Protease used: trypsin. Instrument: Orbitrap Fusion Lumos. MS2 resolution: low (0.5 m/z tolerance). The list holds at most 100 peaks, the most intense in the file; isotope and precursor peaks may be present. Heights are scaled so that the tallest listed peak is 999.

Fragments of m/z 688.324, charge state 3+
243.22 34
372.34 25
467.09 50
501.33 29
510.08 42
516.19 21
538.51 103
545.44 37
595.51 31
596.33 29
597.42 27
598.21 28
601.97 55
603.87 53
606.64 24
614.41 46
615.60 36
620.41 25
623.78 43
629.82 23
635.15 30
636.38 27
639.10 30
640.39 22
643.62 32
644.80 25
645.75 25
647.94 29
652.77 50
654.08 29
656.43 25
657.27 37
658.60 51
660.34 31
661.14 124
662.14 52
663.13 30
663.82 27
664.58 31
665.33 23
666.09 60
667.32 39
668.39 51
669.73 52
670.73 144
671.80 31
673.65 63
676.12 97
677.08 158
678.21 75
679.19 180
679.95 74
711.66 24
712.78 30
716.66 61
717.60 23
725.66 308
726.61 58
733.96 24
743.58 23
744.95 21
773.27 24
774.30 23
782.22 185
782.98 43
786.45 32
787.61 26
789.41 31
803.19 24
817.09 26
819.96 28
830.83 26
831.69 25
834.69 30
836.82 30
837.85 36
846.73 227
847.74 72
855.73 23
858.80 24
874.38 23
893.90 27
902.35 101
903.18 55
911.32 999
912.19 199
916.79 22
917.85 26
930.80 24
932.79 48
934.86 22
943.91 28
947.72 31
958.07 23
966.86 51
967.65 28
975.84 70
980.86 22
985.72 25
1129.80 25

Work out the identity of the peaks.
538.51 (y10²⁺); 661.14 (y12²⁺ +NM); 725.66 (y13²⁺ +E); 782.22 (y14²⁺ +I); 846.73 (y15²⁺ +E); 911.32 (y16²⁺ +E); 243.22 (b2 +LE); 614.41 (b5 +EEI); 677.08 (b12²⁺); 902.35 (y16-NH3²⁺ or y16-H2O²⁺)

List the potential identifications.
LEEEIENMGGHLNAYTSR
Chance of being right: 99%

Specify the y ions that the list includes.
y10, y12, y13, y14, y15 and y16.

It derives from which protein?
mitochondrial processing peptidase (SELMODRAFT_158279, D8SU22), residues 120 to 137 (other genes whose proteins hold it: 1).

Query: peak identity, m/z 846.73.
Peak at m/z 846.73, assigned y15²⁺: the last 15 residues (EIENMGGHLNAYTSR), charge 2+.

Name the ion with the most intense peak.
The ion y16²⁺ gives the peak at m/z 911.32; it corresponds to the last 16 residues (EEIENMGGHLNAYTSR), charge 2+.